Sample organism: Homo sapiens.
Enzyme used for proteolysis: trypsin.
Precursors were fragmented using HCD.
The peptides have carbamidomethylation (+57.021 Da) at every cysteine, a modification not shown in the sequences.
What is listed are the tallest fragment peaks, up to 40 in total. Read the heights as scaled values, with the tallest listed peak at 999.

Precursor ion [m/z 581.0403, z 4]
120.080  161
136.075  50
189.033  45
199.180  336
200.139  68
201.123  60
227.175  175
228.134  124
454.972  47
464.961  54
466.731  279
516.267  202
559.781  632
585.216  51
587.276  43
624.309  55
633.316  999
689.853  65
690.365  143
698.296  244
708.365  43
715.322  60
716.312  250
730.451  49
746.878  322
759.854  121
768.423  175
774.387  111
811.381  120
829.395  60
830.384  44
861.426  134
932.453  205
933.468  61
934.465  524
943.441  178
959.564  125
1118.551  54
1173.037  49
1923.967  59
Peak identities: 774.387: y6 | 861.426: y7 | 932.453: y8 | 466.731: y8²⁺ | 516.267: y9²⁺ | 1118.551: y10 | 559.781: y10²⁺ | 633.316: y11²⁺ | 689.853: y12²⁺ | 746.878: y13²⁺ | 716.312: b6 | 829.395: b7 | 943.441: b8 | 624.309: y11-H2O²⁺ | 585.216: b5-H2O | 698.296: b6-H2O | 811.381: b7-H2O | 199.180: int(II-CO) | 200.139: int(IN-CO) | 227.175: int(II) | 228.134: int(IN) | 120.080: immonium F | 136.075: immonium Y
Best match: Q[+0.9840]DKDDIINIFSVASGHLYER
P(correct): 90%
Modifications: deamidation on Q1
Chemical formula: C102H157N27O35
Error: -0.6 ppm
Explained intensity: 74%
Protein: UDP-glucose:glycoprotein glucosyltransferase 1 (UGGT1, Q9NYU2)
Measured neutral mass: 2320.132 Da